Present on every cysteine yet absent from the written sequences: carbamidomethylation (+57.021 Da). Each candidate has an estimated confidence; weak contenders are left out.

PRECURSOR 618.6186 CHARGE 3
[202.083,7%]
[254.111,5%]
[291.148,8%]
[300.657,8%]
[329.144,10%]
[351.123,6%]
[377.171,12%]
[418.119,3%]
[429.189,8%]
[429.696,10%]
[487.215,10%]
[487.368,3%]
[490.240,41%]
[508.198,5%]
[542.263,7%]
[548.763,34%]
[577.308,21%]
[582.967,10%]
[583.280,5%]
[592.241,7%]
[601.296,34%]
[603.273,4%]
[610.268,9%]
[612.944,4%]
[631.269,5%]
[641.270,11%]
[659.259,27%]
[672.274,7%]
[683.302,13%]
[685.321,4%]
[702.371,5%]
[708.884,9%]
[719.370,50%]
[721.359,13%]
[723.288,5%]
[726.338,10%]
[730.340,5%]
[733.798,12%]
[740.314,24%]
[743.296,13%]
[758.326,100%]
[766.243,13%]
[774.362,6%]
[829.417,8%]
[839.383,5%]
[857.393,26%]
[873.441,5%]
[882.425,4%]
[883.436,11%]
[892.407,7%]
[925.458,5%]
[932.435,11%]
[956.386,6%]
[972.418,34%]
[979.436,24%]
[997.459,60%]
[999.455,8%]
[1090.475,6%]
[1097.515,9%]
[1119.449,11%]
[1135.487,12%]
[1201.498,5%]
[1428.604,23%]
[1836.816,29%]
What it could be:
- NKDDGEVVDYTQLSDR (prob. 90%)
Mods: none
Formula: C76H120N22O32
Error: -5.4 ppm
Explained intensity: 51%
Bond coverage: 6 of 15
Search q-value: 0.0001
Protein's organism: Periconia digitata
Stretches of unproven order: N1-E6, T11-L13, S14-R16
Peak annotations:
  758.326 b7
  997.459 y8
  719.370 y6
  972.418 b9
  601.296 y5-NH3
  548.763 y9^2
  659.259 b6
  857.393 b8
  740.314 b7-H2O
  979.436 y8-H2O
  1135.487 b10
  377.171 y3
  300.657 y5-H2O^2
  508.198 internal DYTQ
  730.340 b13-H2O^2
  839.383 b8-H2O
  882.425 y7
  612.944 prec-NH3^3

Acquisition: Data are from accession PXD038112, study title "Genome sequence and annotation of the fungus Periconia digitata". Species: Periconia digitata. Experimental condition: strain: Y3 (CNCM I-4278); material: mycelium. Protein cleavage by trypsin. Note that the instrument was timsTOF Pro.